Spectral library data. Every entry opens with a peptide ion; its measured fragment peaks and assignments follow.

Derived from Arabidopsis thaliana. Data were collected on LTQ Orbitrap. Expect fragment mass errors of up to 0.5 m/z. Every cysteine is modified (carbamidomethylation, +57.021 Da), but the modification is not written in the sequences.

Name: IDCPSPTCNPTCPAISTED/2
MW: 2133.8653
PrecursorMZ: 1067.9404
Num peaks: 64
451.18 439 y4
500.30 85
564.36 105 y5
573.38 117 b5
732.41 996 y7
733.66 270
867.47 196
882.37 163
898.83 122
924.41 136
927.98 84
931.45 261 b8
945.31 115
966.46 93
970.18 90
976.00 216
984.50 97
987.90 73
992.76 194
994.19 115
1001.91 118
1003.24 130
1007.69 92
1008.84 114
1010.95 106
1018.14 615
1019.63 273
1022.43 85
1024.53 81
1027.36 98 b9-18
1028.09 80
1035.20 160
1037.74 72
1045.56 298 b9
1046.97 161
1049.78 246
1050.42 249
1052.72 85
1090.49 270 y10
1091.43 83 y10 iso1
1105.49 123
1186.73 93
1187.86 94
1204.52 160 y11
1222.37 88
1243.77 99
1244.50 128
1328.05 100
1364.34 103
1380.35 119
1385.34 152
1386.34 94
1402.92 273
1403.59 719 b12
1404.65 246 b12 iso1
1434.70 88
1544.86 116
1562.85 108
1563.59 162
1667.69 106 b15-17
1684.68 999 b15
1685.61 136 b15 iso1
1771.51 208
1855.85 128 b17-17
Est. probability: 0.99

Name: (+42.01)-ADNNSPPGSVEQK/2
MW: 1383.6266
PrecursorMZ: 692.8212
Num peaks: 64
257.32 53 y2-18
275.30 81 y2
302.22 36
309.02 24
326.88 31
342.36 48
387.07 25
404.26 233 y3
457.29 58 b4
503.61 82 y4
512.85 50
526.38 166 b5-18
527.38 63
544.37 673 b5
545.45 73 b5 iso1
569.89 30
573.53 58 y5-17
579.24 42
615.01 37
616.43 76
628.00 72
636.62 295 y12^2
643.76 115
644.51 39
647.22 43
654.56 35
655.48 27
660.95 64
667.44 26
668.98 206
674.55 218
675.34 374
676.14 187
677.36 31
678.40 86
683.56 180
729.25 59
736.12 82
744.49 71 y7
745.28 25
780.85 45
794.57 33
823.77 132
841.59 999 y8
842.64 188 y8 iso1
850.57 48
882.20 25
883.27 38
895.56 33
928.51 305 y9
929.58 28 y9 iso1
934.52 31
945.36 60
963.43 184 b10-18
964.48 27
966.35 27
981.40 135 b10
982.06 40
997.24 25
1025.50 48 y10-17
1038.16 31
1111.32 42
1239.60 23
1288.32 31
Est. probability: 0.99